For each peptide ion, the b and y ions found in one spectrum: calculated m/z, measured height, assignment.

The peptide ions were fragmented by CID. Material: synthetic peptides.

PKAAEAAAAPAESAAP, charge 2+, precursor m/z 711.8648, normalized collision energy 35
m/z 258.1448 I 30 assignment y3; m/z 297.1921 I 10 assignment b3; m/z 368.2292 I 20 assignment b4; m/z 439.7402 I 20 assignment b10(2+); m/z 497.2718 I 50 assignment b5; m/z 545.2566 I 20 assignment y6; m/z 568.3090 I 150 assignment b6; m/z 583.2960 I 140 assignment b13(2+); m/z 618.8146 I 290 assignment b14(2+); m/z 639.3461 I 230 assignment b7
m/z 642.3093 I 50 assignment y7; m/z 654.3331 I 30 assignment b15(2+); m/z 663.3384 I 40 assignment y15(2+); m/z 781.4203 I 100 assignment b9; m/z 784.3835 I 100 assignment y9; m/z 855.4207 I 30 assignment y10; m/z 878.4730 I 30 assignment b10; m/z 926.4578 I 30 assignment y11; m/z 1078.5527 I 10 assignment b12; m/z 1165.5848 I 110 assignment b13
m/z 1236.6219 I 1000 assignment b14

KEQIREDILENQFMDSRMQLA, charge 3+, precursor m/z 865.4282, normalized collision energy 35
m/z 353.1892 I 10 assignment y6(2+); m/z 410.7027 I 10 assignment y7(2+); m/z 450.2327 I 90 assignment b7(2+); m/z 462.2381 I 20 assignment y4; m/z 476.2230 I 10 assignment y8(2+); m/z 499.2875 I 20 assignment b4; m/z 506.7747 I 30 assignment b8(2+); m/z 549.7571 I 50 assignment y9(2+); m/z 563.3168 I 60 assignment b9(2+); m/z 613.7864 I 40 assignment y10(2+)
m/z 618.3392 I 50 assignment y5; m/z 627.8381 I 90 assignment b10(2+); m/z 655.3886 I 470 assignment b5; m/z 670.8079 I 30 assignment y11(2+); m/z 684.8595 I 100 assignment b11(2+); m/z 705.3712 I 250 assignment y6; m/z 735.3292 I 70 assignment y12(2+); m/z 748.8888 I 210 assignment b12(2+); m/z 784.4312 I 100 assignment b6; m/z 820.3982 I 1000 assignment y7
m/z 822.4230 I 360 assignment b13(2+); m/z 848.4133 I 90 assignment y14(2+); m/z 887.9432 I 40 assignment b14(2+); m/z 899.4581 I 70 assignment b7; m/z 905.9268 I 10 assignment y15(2+); m/z 945.4567 I 350 assignment b15(2+); m/z 951.4387 I 260 assignment y8; m/z 970.4481 I 30 assignment y16(2+); m/z 988.9727 I 30 assignment b16(2+); m/z 1012.5422 I 50 assignment b8
m/z 1048.4987 I 30 assignment y17(2+); m/z 1067.0233 I 160 assignment b17(2+); m/z 1098.5071 I 260 assignment y9; m/z 1105.0406 I 20 assignment y18(2+); m/z 1125.6262 I 70 assignment b9; m/z 1132.5436 I 230 assignment b18(2+); m/z 1169.0699 I 50 assignment y19(2+); m/z 1196.5729 I 350 assignment b19(2+); m/z 1226.5657 I 50 assignment y10; m/z 1233.5912 I 110 assignment y20(2+)
m/z 1253.1149 I 20 assignment b20(2+); m/z 1254.6688 I 70 assignment b10; m/z 1340.6085 I 80 assignment y11; m/z 1368.7118 I 40 assignment b11; m/z 1469.6511 I 30 assignment y12; m/z 1582.7352 I 10 assignment y13; m/z 1695.8193 I 10 assignment y14

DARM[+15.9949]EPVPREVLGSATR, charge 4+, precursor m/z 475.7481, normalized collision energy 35
m/z 175.1190 I 30 assignment y1; m/z 187.0713 I 20 assignment b2; m/z 217.6215 I 30 assignment y4(2+); m/z 246.1323 I 60 assignment y5(2+); m/z 276.1666 I 50 assignment y2; m/z 302.6743 I 20 assignment y6(2+); m/z 343.1725 I 10 assignment b3; m/z 347.2037 I 100 assignment y3; m/z 356.8467 I 50 assignment b9(3+); m/z 358.6552 I 200 assignment b6(2+)
m/z 362.5403 I 60 assignment y10(3+); m/z 399.8609 I 30 assignment b10(3+); m/z 408.1895 I 550 assignment b7(2+); m/z 416.7298 I 30 assignment y8(2+); m/z 427.9140 I 50 assignment y12(3+); m/z 432.8837 I 60 assignment b11(3+); m/z 434.2358 I 80 assignment y4; m/z 456.7158 I 50 assignment b8(2+); m/z 490.2079 I 140 assignment b4; m/z 491.2572 I 310 assignment y5
m/z 518.5962 I 60 assignment b14(3+); m/z 519.9399 I 20 assignment y14(3+); m/z 534.7664 I 1000 assignment b9(2+); m/z 542.2753 I 30 assignment b15(3+); m/z 543.3067 I 420 assignment y10(2+); m/z 571.9737 I 10 assignment y15(3+); m/z 575.9578 I 30 assignment b16(3+); m/z 592.8409 I 60 assignment y11(2+); m/z 595.6527 I 20 assignment y16(3+); m/z 599.2877 I 190 assignment b10(2+)
m/z 604.3413 I 20 assignment y6; m/z 619.2504 I 100 assignment b5; m/z 641.3673 I 70 assignment y12(2+); m/z 648.8219 I 550 assignment b11(2+); m/z 705.8886 I 360 assignment y13(2+); m/z 716.3032 I 20 assignment b6; m/z 733.8746 I 120 assignment b13(2+); m/z 777.3907 I 20 assignment b14(2+); m/z 815.3716 I 20 assignment b7

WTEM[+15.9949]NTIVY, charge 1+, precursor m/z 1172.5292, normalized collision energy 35
m/z 417.1768 I 14 assignment b3; m/z 564.2123 I 108 assignment b4; m/z 609.3243 I 14 assignment y5; m/z 678.2552 I 162 assignment b5; m/z 756.3597 I 41 assignment y6; m/z 779.3029 I 162 assignment b6; m/z 885.4022 I 41 assignment y7; m/z 892.3869 I 771 assignment b7; m/z 991.4553 I 1000 assignment b8

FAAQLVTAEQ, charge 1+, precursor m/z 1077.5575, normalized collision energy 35
m/z 418.2085 I 10 assignment b4; m/z 531.2925 I 50 assignment b5; m/z 547.2722 I 30 assignment y5; m/z 630.3610 I 210 assignment b6; m/z 660.3563 I 50 assignment y6; m/z 731.4086 I 180 assignment b7; m/z 788.4149 I 30 assignment y7; m/z 802.4457 I 450 assignment b8; m/z 859.4520 I 30 assignment y8; m/z 930.4891 I 30 assignment y9
m/z 931.4883 I 1000 assignment b9

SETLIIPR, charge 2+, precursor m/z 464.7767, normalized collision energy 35
m/z 217.0819 I 348 assignment b2; m/z 272.1717 I 478 assignment y2; m/z 318.1296 I 261 assignment b3; m/z 356.7394 I 217 assignment y6(2+); m/z 385.2558 I 1000 assignment y3; m/z 431.2137 I 391 assignment b4; m/z 498.3398 I 1000 assignment y4; m/z 544.2977 I 609 assignment b5; m/z 611.4239 I 348 assignment y5; m/z 657.3818 I 261 assignment b6
m/z 712.4716 I 739 assignment y6